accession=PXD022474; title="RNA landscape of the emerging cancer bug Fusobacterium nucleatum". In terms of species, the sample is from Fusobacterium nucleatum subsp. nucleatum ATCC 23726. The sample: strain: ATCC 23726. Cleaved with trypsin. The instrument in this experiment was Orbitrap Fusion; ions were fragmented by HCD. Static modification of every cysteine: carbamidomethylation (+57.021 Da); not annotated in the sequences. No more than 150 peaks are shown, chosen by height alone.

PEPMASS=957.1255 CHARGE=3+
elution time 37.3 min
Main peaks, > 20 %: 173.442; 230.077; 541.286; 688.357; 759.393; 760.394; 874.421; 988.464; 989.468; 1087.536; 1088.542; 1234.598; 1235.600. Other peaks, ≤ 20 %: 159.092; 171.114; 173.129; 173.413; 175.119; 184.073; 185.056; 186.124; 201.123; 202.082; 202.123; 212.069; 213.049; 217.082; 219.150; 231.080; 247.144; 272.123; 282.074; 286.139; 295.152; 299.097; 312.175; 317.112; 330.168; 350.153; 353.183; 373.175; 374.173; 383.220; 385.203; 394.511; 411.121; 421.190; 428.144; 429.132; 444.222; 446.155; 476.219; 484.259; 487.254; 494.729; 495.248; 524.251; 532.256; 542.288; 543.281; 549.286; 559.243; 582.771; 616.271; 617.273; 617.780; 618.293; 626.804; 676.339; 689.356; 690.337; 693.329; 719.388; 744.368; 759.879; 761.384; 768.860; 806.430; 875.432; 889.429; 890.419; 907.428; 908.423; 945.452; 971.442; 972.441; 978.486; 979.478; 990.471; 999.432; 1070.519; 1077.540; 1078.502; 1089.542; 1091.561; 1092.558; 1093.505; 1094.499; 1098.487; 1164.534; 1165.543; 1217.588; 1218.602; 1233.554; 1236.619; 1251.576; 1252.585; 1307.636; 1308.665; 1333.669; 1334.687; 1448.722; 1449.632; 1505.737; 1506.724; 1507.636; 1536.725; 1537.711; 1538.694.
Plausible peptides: {"NDSELGKYWASLGDVFVNDAFGTAHR": "99%"}
Modified residues: none; Elemental formula: C128H185N35O41; Monoisotopic mass: 2868.3467 Da; Share of listed intensity explained: 76%; Cleavages seen: 23 of 25; Order taken from the database: N1-D2, K7-Y8
Labelled peaks: y9 (988.46); y11 (1234.60); y10 (1087.54); y7 (759.39); y9 iso1 (989.47); y11 iso1 (1235.60); y5 (541.29); y6 (688.36); y10 iso1 (1088.54); b2 (230.08); y8 (874.42); y7 iso1 (760.39); y14 (1505.74); y1 (175.12); b4-H2O (428.14); b10 (1164.53); b4 (446.16); int(SLGD) (373.18); y9 iso2 (990.47); b8 (907.43); y8 iso1 (875.43); b3-H2O (299.10); int(VF-CO) (219.15); b5 (559.24); y9-NH3 (971.44); b14 (1536.73); y11-NH3 (1217.59); y6 iso1 (689.36); y12 (1333.67); b11 (1251.58); b9 (1093.51); y10 iso2 (1089.54); imm W (159.09); a2 (202.08); y14-H2O++ (744.37); int(VF) (247.14); b11-H2O++ (617.27); y5 iso1 (542.29); y10-NH3 (1070.52); b10 iso1 (1165.54); b8 iso1 (908.42); b11-H2O (1233.55); int(LGD) (286.14); b9 iso1 (1094.50); b11 iso1 (1252.59); y2 (312.18); int(SL) (201.12); y13 (1448.72); y4 (484.26); y9-NH3 iso1 (972.44); b3 (317.11); int(KYWA) (549.29); b6 (616.27); y3 (383.22); b14++ (768.86); int(SEL) (330.17); y5-NH3 (524.25); b11-H2O++ iso1 (617.78); y9++ (494.73); int(GDV) (272.12); int(SE) (217.08); int(GK) (186.12); int(FVND) (476.22); int(YWA) (421.19); int(SL-CO) (173.13); int(YW) (350.15); b10++ (582.77); y2-NH3 (295.15); b4-NH3 (429.13); b2 iso1 (231.08); b2-H2O (212.07); int(LG) (171.11); b2-NH3 (213.05)